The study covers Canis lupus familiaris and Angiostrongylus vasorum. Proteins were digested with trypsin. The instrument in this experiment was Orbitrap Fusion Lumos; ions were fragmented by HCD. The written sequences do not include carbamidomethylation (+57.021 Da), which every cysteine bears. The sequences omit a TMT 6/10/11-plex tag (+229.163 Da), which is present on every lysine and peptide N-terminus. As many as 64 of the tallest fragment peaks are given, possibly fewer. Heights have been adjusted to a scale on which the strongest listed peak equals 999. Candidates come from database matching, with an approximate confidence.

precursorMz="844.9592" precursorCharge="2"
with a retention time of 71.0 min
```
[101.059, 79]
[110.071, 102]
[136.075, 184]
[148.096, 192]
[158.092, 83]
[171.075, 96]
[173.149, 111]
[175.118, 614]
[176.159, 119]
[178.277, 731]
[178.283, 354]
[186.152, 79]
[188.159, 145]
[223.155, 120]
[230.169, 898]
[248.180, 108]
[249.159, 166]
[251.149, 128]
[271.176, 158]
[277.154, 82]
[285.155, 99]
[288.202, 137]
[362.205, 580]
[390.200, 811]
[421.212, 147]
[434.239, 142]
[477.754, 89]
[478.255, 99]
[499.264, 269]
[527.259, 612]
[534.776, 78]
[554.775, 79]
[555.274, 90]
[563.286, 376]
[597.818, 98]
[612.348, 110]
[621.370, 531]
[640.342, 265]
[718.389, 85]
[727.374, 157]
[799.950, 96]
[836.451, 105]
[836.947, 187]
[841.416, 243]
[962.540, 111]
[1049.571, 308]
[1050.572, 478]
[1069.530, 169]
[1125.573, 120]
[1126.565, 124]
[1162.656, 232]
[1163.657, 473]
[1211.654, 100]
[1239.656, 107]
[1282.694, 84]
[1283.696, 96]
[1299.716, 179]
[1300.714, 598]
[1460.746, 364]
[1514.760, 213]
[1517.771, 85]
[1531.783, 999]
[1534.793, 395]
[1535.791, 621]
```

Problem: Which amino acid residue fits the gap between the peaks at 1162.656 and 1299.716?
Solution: Spacing 137.060 -> histidine (H), residue mass 137.059.

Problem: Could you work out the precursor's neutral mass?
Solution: (m/z − 1.00728) × 2 = 1687.904 Da.

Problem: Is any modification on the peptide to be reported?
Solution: No modifications to list.

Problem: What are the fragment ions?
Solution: y1 +R = 175.118 | y2 +L = 288.202 | y5 +GLY = 621.370 | y8 +NLN = 962.540 | y9 +S = 1049.571 | y10 +L = 1162.656 | y11 +H = 1299.716 | b1 +C = 390.200 | b2 +H = 527.259 | b3 +L = 640.342 | b4 +S = 727.374 | b5 +N = 841.416 | b6^2 +L = 477.754 | b7^2 +N = 534.776 | b8 +G = 1125.573 | b8^2 = 563.286 | y1-17 = 158.092 | y2-17 = 271.176 | y3-17 = 434.239 | y6-17 = 718.389 | y11-17 = 1282.694 | b8-17^2 = 554.775 | a1 = 362.205 | a2 = 499.264 | a3 = 612.348 | p-17^2 = 836.451 | internal-HL-28 = 223.155 | internal-LY-28 = 249.159 | internal-HL = 251.149 | internal-LY = 277.154 | internal-LNG = 285.155 | immonium H = 110.071 | immonium Y = 136.075 | whole tag = 230.169 | b6^2 iso1 = 478.255 | b8-17^2 iso1 = 555.274 | p-17^2 iso1 = 836.947 | y11-17 iso1 = 1283.696

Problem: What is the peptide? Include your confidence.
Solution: CHLSNLNGLYLR (prob. 99%)

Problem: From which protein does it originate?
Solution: Ficolin 2 (FCN2, A0A8C0PRX5, Canis lupus), residues 279 to 290.

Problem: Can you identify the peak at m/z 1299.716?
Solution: At m/z 1299.716 the ion is y11, which denotes the last 11 residues (HLSNLNGLYLR), charge 1+.

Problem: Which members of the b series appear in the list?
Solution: b1, b2, b3, b4, b5, b6, b7 and b8.

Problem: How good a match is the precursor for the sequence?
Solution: A theoretical m/z of 844.9588 puts the error at +0.4 ppm.